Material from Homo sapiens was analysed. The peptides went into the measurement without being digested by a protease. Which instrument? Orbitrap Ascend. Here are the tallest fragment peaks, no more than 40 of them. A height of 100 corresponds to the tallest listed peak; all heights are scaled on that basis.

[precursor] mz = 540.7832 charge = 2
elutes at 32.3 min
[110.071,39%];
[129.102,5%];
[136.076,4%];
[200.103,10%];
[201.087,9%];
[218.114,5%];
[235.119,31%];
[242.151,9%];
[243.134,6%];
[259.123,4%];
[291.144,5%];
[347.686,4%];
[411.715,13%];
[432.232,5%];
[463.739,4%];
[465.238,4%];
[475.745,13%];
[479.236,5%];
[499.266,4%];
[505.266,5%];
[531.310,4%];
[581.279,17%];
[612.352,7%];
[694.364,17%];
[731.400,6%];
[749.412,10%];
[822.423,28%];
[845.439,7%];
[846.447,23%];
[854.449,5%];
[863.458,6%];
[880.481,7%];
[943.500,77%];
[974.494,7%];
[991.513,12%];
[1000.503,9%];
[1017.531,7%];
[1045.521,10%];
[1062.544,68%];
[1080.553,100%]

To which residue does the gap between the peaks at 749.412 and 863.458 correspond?
Delta = 114.046; match: asparagine (N) (residue mass 114.043).

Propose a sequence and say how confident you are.
HPSKWINQA
Confidence: confident, 99%

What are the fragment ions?
218.114 (y2) | 846.447 (y7) | 943.500 (y8) | 235.119 (b2) | 749.412 (b6) | 863.458 (b7) | 432.232 (b7 2+) | 991.513 (b8) | 200.103 (y2-H2O) | 201.087 (y2-NH3) | 463.739 (y8-NH3 2+) | 731.400 (b6-H2O) | 845.439 (b7-H2O) | 974.494 (b8-NH3) | 499.266 (internal PSKW) | 612.352 (internal PSKWI) | 110.071 (H immonium)

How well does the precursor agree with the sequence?
The expected m/z is 540.7829, making the error +0.6 ppm.

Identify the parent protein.
Immunoglobulin superfamily member 2 (CD101, Q93033), residues 919 to 927.

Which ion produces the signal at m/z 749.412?
You are looking at b6 at m/z 749.412, which corresponds to the first 6 residues (HPSKWI), charge 1+.